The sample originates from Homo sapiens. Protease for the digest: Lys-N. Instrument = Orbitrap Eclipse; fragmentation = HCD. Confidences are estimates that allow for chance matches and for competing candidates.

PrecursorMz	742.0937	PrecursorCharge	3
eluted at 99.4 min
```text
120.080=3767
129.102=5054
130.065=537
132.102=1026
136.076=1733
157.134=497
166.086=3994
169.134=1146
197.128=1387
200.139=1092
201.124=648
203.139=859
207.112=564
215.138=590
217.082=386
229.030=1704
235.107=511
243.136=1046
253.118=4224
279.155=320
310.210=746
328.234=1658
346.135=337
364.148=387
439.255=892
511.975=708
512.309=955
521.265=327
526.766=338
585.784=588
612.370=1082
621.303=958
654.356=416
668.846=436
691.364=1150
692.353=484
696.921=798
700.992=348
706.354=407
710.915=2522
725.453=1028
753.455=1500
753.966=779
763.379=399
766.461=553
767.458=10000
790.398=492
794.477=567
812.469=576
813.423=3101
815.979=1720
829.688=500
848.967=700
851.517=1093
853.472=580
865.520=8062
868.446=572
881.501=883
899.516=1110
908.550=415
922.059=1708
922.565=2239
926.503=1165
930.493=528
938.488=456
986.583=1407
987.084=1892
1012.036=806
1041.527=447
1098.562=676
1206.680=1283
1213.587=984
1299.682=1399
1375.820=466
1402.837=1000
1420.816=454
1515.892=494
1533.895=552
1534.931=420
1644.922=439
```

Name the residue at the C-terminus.
Phenylalanine, F.

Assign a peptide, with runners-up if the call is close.
KAKPALEDLRQGLLPVLESF
Certainty: 99%

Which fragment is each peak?
immonium F	120.08
y(1)	166.09
int(PV-CO)	169.13
int(PV)	197.13
b(2)	200.14
int(LE-CO)	215.14
int(ES)	217.08
y(2)-H2O	235.11
int(LE)	243.14
y(2)	253.12
int(LPV)	310.21
b(3)	328.23
y(3)-H2O	364.15
int(PVLE)	439.26
y(6)	691.36
b(13)^2	710.92
b(14)^2	767.46
b(15)^2	815.98
b(8)	853.47
b(16)^2	865.52
y(8)-H2O	899.52
b(17)^2	922.06
b(17)^2 isotope	922.57
b(18)^2	986.58
b(18)^2 isotope	987.08
b(13)	1420.82
b(14)-H2O	1515.89
b(14)	1533.90
Further peaks fit a co-eluting peptide: KLAVEALSSLDGDLAGRYYAL (3+, m/z 742.40): y(1) 132.10, y(2) 203.14, b(6) 612.37, b(7) 725.45, y(7) 813.42, y(8) 926.50, y(9) 1041.53, y(10) 1098.56, y(11) 1213.59, b(13) 1299.68